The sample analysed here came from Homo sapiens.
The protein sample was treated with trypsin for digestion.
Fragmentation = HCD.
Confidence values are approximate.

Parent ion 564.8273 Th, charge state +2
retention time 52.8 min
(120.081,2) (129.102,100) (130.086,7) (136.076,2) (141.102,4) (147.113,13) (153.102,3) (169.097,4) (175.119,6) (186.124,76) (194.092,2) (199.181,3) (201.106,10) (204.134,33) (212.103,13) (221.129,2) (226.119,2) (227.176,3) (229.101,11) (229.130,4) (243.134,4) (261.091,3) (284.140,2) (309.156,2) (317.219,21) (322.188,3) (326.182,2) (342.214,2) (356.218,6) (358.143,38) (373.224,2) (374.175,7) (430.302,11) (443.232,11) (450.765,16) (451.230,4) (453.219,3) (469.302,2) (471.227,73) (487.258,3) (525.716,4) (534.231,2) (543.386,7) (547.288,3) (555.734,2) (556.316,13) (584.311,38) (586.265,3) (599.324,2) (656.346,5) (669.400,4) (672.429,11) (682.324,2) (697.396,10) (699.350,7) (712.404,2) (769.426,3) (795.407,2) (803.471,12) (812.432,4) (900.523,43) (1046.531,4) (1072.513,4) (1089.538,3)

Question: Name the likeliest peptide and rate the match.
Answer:
* [+43.0058]-GKPMELIIGK | 99%

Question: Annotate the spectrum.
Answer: {"y1-H2O+": 129.102, "y1-NH3+": 130.086, "y1+": 147.113, "y2-H2O+": 186.124, "y2+": 204.134, "b2-NH3+": 212.103, "b2+": 229.130, "b3-NH3+": 309.156, "y3+": 317.219, "b3+": 326.182, "internal ELI": 356.218, "internal PME": 358.143, "internal MEL": 374.175, "y4+": 430.302, "y8++": 450.765, "internal ELII": 469.302, "internal PMEL": 471.227, "internal MELI": 487.258, "y5+": 543.386, "precursor-NH3++": 556.316, "internal PMELI": 584.311, "b5+": 586.265, "y6+": 672.429, "b6-NH3+": 682.324, "internal PMELII": 697.396, "b6+": 699.350, "b7-NH3+": 795.407, "y7+": 803.471, "b7+": 812.432, "y8+": 900.523}